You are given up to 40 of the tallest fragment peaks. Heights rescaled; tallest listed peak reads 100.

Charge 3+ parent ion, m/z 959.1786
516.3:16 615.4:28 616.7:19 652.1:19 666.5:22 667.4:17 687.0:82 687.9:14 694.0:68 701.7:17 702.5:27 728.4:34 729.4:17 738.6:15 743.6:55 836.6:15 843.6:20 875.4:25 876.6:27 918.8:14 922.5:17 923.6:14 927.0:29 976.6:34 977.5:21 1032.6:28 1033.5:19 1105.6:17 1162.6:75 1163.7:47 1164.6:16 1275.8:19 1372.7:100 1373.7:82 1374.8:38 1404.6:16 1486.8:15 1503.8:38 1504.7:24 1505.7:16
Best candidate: VPIQTALGHDPSDATPLGETFLVDLLR - high, 90%
Mods: none
Precursor mass error: +0.4 ppm
Intensity explained: 67%
Taxon: Trypanosoma cruzi
What each peak is:
ion	m/z
y12	1372.7
y12 13C	1373.7
y12²⁺	687.0
y10	1162.6
b15-H2O²⁺	743.6
y10 13C	1163.7
b15	1503.8
y8	976.6
y6	728.4
y5	615.4
b10	1032.6
y7	875.4
b15 13C	1504.7
b13²⁺	666.5
y8 13C	977.5
y11	1275.8
b10 13C	1033.5
y6 13C	729.4
b14²⁺	701.7
y17²⁺	922.5
y9	1105.6
y4	516.3

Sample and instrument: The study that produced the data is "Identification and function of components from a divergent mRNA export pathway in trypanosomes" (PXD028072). Organism of origin: Trypanosoma cruzi Dm28c. The study looks for protein interactors of the mRNA export factors TcSub2 and TceIF4AIII in Trypanosoma cruzi, to find new parts of the trypanosome mRNA maturation and export machinery. Each bait purification is paired with a wild-type control purification. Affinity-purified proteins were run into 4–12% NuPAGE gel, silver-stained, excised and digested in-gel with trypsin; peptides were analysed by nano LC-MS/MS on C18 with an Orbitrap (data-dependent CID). Sample conditions: strain: Dm28c; genotype: wild type. Proteins were subjected to digestion with trypsin. The spectra were recorded on LTQ Orbitrap XL ETD. Low-resolution MS/MS; allow 0.5 m/z on fragment masses.